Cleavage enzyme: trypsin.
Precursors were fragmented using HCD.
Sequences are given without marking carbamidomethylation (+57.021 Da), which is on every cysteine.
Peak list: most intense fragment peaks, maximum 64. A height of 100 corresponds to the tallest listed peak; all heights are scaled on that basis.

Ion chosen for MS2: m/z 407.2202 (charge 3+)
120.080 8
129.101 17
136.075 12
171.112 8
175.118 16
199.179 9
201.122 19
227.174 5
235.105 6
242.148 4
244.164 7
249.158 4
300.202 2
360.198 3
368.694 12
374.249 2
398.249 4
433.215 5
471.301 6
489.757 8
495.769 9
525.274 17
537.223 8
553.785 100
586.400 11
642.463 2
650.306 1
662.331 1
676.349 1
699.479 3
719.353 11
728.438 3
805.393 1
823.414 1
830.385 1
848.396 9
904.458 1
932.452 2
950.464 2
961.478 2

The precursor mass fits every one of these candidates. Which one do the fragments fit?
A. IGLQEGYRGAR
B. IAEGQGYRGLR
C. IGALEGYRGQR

C
b and y ions matched in the spectrum: 4 for A, 3 for B and 9 for C.

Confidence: 99%
Peak identities: 175.118 -> y(1) | 360.198 -> y(3) | 368.694 -> y(6)²⁺ | 433.215 -> y(7)²⁺ | 489.757 -> y(8)²⁺ | 525.274 -> y(9)²⁺ | 553.785 -> y(10)²⁺ | 171.112 -> b(2) | 242.148 -> b(3) | 662.331 -> y(5)-NH3 | 719.353 -> y(6)-NH3 | 848.396 -> y(7)-NH3 | 961.478 -> y(8)-NH3 | 136.075 -> Y immonium